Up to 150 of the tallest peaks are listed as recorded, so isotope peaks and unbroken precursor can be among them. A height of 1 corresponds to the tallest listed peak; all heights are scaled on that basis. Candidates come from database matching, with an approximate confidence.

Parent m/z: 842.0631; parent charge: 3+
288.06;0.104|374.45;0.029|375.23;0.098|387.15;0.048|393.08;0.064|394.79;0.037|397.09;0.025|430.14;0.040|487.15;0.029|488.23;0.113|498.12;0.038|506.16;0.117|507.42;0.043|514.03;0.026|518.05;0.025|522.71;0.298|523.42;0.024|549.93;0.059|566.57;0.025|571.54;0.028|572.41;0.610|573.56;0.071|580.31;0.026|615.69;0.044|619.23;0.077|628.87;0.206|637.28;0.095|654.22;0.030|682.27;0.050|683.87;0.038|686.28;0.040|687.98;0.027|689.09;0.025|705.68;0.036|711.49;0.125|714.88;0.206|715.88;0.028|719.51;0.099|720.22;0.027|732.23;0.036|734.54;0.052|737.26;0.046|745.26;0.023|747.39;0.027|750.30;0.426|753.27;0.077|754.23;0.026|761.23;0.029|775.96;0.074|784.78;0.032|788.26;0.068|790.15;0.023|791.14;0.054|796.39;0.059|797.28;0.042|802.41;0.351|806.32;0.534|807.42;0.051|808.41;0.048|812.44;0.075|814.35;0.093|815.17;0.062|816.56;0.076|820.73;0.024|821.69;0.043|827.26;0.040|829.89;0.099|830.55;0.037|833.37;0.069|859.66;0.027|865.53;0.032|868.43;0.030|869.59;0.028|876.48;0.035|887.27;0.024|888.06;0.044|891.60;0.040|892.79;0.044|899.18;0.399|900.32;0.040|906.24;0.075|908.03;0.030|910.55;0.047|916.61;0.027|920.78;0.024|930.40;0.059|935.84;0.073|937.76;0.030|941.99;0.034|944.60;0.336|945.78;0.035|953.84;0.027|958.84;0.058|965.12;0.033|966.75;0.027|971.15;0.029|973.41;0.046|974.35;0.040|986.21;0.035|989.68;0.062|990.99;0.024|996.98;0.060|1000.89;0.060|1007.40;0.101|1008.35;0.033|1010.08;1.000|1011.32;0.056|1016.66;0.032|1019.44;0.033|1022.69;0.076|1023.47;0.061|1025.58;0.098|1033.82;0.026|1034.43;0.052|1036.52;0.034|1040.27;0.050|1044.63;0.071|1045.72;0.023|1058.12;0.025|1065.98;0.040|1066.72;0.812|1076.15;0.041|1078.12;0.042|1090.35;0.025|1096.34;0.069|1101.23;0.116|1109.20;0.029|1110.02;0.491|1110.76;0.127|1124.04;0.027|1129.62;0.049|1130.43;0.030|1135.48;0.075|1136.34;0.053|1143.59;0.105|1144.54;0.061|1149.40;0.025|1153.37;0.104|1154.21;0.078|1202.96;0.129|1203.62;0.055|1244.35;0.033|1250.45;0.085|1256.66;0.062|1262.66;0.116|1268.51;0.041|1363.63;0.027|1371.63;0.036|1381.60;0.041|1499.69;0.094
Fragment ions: 288.06: y3-H2O; 375.23: y4-H2O; 393.08: y4; 430.14: b2; 488.23: y5-H2O; 506.16: y5; 522.71: b9 2+; 572.41: b10 2+; 628.87: b11 2+; 637.28: y6; 714.88: b13 2+; 750.30: y7; 788.26: b6; 944.60: b17 2+; 973.41: b8; 1007.40: y9-H2O; 1008.35: y9-H2O isotope; 1010.08: b18 2+; 1025.58: y9; 1066.72: b19 2+; 1096.34: y10; 1101.23: b20-H2O 2+; 1110.02: b20 2+; 1143.59: b10; 1144.54: b10 isotope; 1153.37: y11; 1154.21: y11 isotope; 1202.96: b22 2+; 1250.45: y12-H2O; 1256.66: b11; 1268.51: y12; 1371.63: b12; 1381.60: y13; 1499.69: b14
Interpretation: (tmt)-AEGSDVANAVLDGADC(cam)IMLSGET
Estimated probability: 0.99
Molecular formula: C100[13C]4H171N26[15N]O41S2; Matched intensity: 50%; Bond coverage: 15 of 22; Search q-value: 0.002; Source protein: Pyruvate kinase PKM (PKM, P14618); Residues: 343-365; Precursor neutral mass: 2523.167 Da; Specificity: one end was not made by the enzyme; Residues whose order the peaks leave open: A1-E2, G3-V6, A7-N8, D15-C16, G21-E22

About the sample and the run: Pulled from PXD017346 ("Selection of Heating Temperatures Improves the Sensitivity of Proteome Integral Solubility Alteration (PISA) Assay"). Sample from Homo sapiens. Lysates reduced (TCEP), alkylated (iodoacetamide), SP3 on-bead Lys-C/trypsin digestion, TMT labelling, pooling, high-pH reversed-phase fractionation into 24 fractions; LC-MS/MS with FAIMS on Orbitrap Fusion. Sample conditions: material: cell line lysate. Peptides were produced with trypsin as the protease. Mass spectrometer: Orbitrap Fusion. Fragmentation method: CID. Fragment masses are of low resolution, good to about 0.5 m/z.